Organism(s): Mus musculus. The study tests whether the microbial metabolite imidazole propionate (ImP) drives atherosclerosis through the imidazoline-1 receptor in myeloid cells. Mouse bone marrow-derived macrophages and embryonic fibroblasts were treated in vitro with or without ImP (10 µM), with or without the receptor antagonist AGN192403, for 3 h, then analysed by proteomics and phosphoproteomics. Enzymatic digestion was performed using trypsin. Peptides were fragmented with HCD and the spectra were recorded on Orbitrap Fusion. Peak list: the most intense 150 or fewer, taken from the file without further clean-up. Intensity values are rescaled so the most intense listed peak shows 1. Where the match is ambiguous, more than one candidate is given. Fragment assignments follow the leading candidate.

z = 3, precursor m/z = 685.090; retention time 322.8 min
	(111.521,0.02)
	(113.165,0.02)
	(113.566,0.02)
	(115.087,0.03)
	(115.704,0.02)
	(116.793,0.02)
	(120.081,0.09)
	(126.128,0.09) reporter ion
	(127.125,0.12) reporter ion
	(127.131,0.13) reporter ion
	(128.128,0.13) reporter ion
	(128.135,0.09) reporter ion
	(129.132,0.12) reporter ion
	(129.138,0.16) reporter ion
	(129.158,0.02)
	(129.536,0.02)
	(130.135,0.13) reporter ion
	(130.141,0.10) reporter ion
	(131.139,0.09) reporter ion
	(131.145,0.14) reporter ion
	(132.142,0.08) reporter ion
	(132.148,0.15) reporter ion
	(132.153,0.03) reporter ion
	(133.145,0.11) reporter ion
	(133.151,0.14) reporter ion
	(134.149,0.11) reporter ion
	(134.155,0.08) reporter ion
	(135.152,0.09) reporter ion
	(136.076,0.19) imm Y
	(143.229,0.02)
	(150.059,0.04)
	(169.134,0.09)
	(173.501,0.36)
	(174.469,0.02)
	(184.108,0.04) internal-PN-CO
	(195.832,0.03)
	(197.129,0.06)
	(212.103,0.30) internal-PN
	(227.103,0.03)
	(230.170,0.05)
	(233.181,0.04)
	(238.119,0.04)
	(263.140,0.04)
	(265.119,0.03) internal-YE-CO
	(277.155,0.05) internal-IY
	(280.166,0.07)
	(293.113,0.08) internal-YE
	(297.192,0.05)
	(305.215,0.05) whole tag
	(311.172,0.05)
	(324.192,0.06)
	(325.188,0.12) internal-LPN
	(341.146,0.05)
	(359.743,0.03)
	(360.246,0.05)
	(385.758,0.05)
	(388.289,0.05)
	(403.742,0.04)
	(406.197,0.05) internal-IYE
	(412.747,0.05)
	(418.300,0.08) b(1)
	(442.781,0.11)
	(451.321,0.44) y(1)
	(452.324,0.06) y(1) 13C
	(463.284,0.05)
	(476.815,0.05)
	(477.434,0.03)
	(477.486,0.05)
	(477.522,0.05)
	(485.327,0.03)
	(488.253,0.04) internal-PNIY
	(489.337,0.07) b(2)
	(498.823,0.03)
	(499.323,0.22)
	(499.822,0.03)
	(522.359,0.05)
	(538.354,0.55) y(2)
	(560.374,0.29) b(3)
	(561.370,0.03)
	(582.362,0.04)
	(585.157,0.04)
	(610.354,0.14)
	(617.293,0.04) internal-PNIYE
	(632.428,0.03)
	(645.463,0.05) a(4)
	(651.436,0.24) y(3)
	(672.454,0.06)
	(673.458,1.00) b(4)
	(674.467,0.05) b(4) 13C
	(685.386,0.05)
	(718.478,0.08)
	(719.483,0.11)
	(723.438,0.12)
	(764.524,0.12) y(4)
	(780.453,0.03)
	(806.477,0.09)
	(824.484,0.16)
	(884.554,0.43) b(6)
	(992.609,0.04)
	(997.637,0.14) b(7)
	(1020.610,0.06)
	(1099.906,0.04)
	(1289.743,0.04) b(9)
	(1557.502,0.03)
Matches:
* [TMTpro]-LAALPNIYELISK[TMTpro], 0.99
PTMs: a TMTpro tag on the N-terminus and a TMTpro tag on K13
Theoretical neutral mass: 2052.2480 Da
Protein match: DNA replication licensing factor MCM5 (Mcm5, P49718)
Protein positions: 325-337
Neutral mass: 2052.248 Da